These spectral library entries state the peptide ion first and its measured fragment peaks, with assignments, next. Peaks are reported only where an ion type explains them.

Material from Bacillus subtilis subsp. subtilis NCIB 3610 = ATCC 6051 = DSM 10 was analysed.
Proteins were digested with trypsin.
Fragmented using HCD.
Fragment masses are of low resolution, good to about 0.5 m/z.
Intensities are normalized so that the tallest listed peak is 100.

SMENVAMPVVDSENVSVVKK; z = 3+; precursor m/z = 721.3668
m/z: 700.75 Int.: 100 "y13++"
m/z: 219.12 Int.: 24 "b2"
m/z: 1104.46 Int.: 22 "y10"
m/z: 561.22 Int.: 20 "b5"
m/z: 1105.57 Int.: 19 "y10 isotope"
m/z: 348.07 Int.: 17 "b3"
m/z: 275.14 Int.: 14 "y2"
m/z: 765.77 Int.: 11 "y14++"
m/z: 615.11 Int.: 11 "b6-NH3"
m/z: 374.22 Int.: 11 "y3"
m/z: 462.12 Int.: 9 "b4"
m/z: 989.43 Int.: 9 "y9"
Confidence: very high

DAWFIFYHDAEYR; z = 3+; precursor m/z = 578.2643
m/z: 550.63 Int.: 100 "y8++"
m/z: 607.37 Int.: 64 "y9++"
m/z: 477.48 Int.: 57 "y7++"
m/z: 790.28 Int.: 56 "y6"
m/z: 395.81 Int.: 48 "y6++"
m/z: 338.23 Int.: 48 "y2"
m/z: 681.17 Int.: 46 "y10++"
m/z: 653.16 Int.: 38 "y5"
Confidence: very high